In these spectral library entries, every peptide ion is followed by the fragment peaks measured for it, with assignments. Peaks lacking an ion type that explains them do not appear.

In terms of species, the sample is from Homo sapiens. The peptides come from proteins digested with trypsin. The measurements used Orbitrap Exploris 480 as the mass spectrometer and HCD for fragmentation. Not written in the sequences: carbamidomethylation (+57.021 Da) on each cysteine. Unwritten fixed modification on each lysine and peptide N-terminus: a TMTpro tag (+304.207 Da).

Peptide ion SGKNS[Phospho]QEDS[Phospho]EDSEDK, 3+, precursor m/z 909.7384
305.215; 0.49 = intact tag / 392.247; 0.25 = b1 / 441.289; 0.15 = b3^2 / 451.320; 1.00 = y1 / 566.347; 0.40 = y2 /
695.391; 0.15 = y3 / 782.421; 0.77 = y4 / 877.095; 0.30 = precursor-98^3 / 897.447; 0.24 = y5 / 1026.492; 0.14 = y6 /
1095.512; 0.36 = y7-98 / 1210.541; 0.25 = y8-98 / 1339.583; 0.10 = y9-98
Confidence: fairly confident, 90%

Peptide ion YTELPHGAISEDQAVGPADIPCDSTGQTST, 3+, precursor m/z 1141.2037
189.087; 0.11 = y2-18 / 258.091; 0.12 = PC internal / 284.124; 0.17 = PAD internal / 305.215; 0.10 = intact tag / 341.146; 0.18 = GPAD internal /
373.117; 0.37 = PCD internal / 460.147; 0.14 = PCDS internal / 468.278; 0.13 = b1 / 476.260; 0.07 = PHGAI internal / 523.286; 0.20 = b6^2 /
551.796; 0.46 = b7^2 / 561.197; 0.10 = PCDST internal / 587.315; 0.81 = b8^2 / 643.856; 0.39 = b9^2 / 678.369; 0.12 = b10-18^2 /
687.371; 0.13 = b10^2 / 698.368; 0.52 = b3 / 742.888; 0.08 = b11-18^2 / 751.893; 0.17 = b11^2 / 783.457; 0.09 = a4 /
809.408; 0.63 = b12^2 / 811.452; 1.00 = b4 / 864.431; 0.07 = b13-18^2 / 873.436; 0.93 = b13^2 / 899.952; 0.11 = b14-18^2 /
908.956; 1.00 = b14^2 / 958.490; 0.32 = b15^2 / 987.003; 0.15 = b16^2 / 1035.404; 0.13 = y10-18 / 1045.565; 0.27 = b6 /
1053.416; 0.66 = y10 / 1102.588; 0.08 = b7 / 1128.558; 0.22 = b19^2 / 1173.621; 0.18 = b8 / 1286.707; 0.16 = b9
Confidence: confident, 99%